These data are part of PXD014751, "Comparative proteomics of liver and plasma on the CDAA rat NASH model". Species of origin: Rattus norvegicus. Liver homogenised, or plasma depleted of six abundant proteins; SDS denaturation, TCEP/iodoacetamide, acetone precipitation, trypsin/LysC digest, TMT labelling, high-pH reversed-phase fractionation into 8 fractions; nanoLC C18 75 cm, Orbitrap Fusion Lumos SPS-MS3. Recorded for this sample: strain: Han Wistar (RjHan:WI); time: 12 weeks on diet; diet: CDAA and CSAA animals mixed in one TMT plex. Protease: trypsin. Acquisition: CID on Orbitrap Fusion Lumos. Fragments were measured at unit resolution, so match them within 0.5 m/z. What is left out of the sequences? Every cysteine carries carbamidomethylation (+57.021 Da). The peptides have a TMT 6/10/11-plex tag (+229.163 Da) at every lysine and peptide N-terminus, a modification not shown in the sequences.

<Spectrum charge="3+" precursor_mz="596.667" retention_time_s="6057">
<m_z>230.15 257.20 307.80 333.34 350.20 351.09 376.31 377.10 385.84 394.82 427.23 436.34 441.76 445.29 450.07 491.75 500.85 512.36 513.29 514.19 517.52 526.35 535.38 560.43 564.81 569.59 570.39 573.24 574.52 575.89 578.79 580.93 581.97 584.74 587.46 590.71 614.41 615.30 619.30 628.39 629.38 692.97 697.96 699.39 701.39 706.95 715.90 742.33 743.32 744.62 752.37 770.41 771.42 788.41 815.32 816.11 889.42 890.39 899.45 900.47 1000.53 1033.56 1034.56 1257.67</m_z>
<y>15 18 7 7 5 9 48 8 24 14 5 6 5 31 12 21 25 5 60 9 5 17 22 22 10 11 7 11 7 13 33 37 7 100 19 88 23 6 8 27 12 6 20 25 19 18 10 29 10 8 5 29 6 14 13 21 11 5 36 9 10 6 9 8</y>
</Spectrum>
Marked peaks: 590.71 p-H2O+++; 513.29 y2 or b3; 376.31 y1; 580.93 y9++; 899.45 b7; 578.79 b10-H2O++; 445.29 y6++; 770.41 b6; 628.39 b4; 699.39 b5; 500.85 b8++ or y7-H2O++; 385.84 b6++; 614.41 y3; 535.38 b9-H2O++; 491.75 b8-H2O++; 697.96 b12-H2O++; 701.39 y4; 257.20 y2++ or b3++; 706.95 b12++; 788.41 y5; 394.82 y5++; 629.38 b4 isotope; 889.42 y6; 1000.53 b8; 900.47 b7 isotope; 351.09 y4++; 744.62 y12++; 307.80 y3++; 615.30 y3 isotope; 436.34 y6-H2O++; 350.20 b5++; 752.37 b6-H2O; 890.39 y6 isotope
Candidate: AVIDAAETSSTHK (prob. 99%)
Modifications: only the fixed ones; Formula: C71[13C]8H132N18[15N]2O26; Theoretical neutral mass: 1786.9831 Da; Explained intensity: 63%; Bond coverage: 9 of 12; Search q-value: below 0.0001; Organism: Rattus norvegicus; Measured neutral mass: 1786.979 Da; Stretches of unproven order: V2-D4, T11-H12